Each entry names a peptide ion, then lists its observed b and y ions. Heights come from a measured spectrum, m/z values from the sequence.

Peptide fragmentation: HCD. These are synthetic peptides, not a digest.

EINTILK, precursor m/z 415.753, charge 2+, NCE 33
147.113	71	y(1)
243.134	11	b(2)
260.197	100	y(2)
373.281	8	y(3)
458.225	1	b(4)
474.329	8	y(4)
588.372	16	y(5)
701.456	1	y(6)

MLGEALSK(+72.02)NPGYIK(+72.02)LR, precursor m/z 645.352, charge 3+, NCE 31
175.119	30	y(1)
245.132	26	b(2)
288.203	10	y(2)
301.205	4	y(4)(2+)
302.153	5	b(3)
382.737	5	y(5)(2+)
459.774	70	y(7)(2+)
488.319	27	y(3)
502.233	17	b(5)
601.403	31	y(4)
615.317	12	b(6)
660.370	2	y(10)(2+)
667.326	6	b(12)(2+)
764.466	19	y(5)
821.488	29	y(6)
918.541	100	y(7)
1016.508	4	b(9)
1032.584	21	y(8)
1170.582	1	b(11)
1232.700	3	y(9)
1319.732	7	y(10)

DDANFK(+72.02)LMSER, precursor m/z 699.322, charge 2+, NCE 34
175.119	40	y(1)
231.061	56	b(2)
302.098	21	b(3)
304.162	8	y(2)
391.194	46	y(3)
416.141	13	b(4)
491.755	3	y(7)(2+)
522.234	64	y(4)
563.210	13	b(5)
635.318	100	y(5)
835.434	99	y(6)
982.503	58	y(7)
1096.546	32	y(8)
1167.583	8	y(9)